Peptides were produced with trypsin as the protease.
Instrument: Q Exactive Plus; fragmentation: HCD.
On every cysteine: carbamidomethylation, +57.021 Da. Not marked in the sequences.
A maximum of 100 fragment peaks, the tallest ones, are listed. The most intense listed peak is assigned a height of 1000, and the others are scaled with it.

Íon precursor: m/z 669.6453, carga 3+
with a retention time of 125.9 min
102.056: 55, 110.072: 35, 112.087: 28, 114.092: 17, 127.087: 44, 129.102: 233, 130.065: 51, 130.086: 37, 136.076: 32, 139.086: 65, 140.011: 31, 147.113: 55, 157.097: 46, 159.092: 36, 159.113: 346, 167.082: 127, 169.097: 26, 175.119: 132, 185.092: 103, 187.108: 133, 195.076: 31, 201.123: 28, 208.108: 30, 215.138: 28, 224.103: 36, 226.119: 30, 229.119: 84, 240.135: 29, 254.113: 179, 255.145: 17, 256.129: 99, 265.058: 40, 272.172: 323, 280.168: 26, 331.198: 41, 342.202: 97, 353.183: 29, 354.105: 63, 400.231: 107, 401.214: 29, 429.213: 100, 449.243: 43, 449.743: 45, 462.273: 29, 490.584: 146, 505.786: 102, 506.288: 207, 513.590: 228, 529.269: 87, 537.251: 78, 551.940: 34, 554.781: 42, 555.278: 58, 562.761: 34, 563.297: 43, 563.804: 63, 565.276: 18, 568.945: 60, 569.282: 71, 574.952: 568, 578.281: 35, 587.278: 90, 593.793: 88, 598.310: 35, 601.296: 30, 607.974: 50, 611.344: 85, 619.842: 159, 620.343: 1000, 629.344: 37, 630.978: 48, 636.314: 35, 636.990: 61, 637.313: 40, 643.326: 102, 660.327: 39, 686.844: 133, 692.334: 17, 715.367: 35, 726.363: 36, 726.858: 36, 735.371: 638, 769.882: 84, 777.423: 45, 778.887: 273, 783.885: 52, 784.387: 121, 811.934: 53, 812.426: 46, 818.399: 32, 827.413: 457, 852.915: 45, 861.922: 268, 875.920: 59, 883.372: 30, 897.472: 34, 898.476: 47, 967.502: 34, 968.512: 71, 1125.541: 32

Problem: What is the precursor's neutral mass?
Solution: Taking the proton mass 1.00728 off the m/z and then multiplying by 3 gives 2005.914 Da.

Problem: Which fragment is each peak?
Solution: 175.119: y1 +R, 400.231: y3 +PQ, 529.269: y4 +E, 429.213: y7++ +GRD, 537.251: y9++ +SE, 593.793: y10++ +L, 643.326: y11++ +V, 686.844: y12++ +S, 735.371: y13++ +P, 778.887: y14++ +S, 827.413: y15++ +P, 551.940: y15+++, 187.108: b2 +SV, 354.105: b3 +S[Phospho], 726.363: y13-H2O++, 726.858: y13-NH3++, 769.882: y14-H2O++, 861.922: y16-H3PO4++, 169.097: b2-H2O, 256.129: b3-H3PO4, 353.183: b4-H3PO4, 159.113: a2, 636.990: precursor-H3PO4+++, 102.056: immonium E, 112.087: immonium R-NH3

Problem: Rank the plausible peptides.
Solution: SVS[Phospho]PSPSVLSEGRDEPQR (good)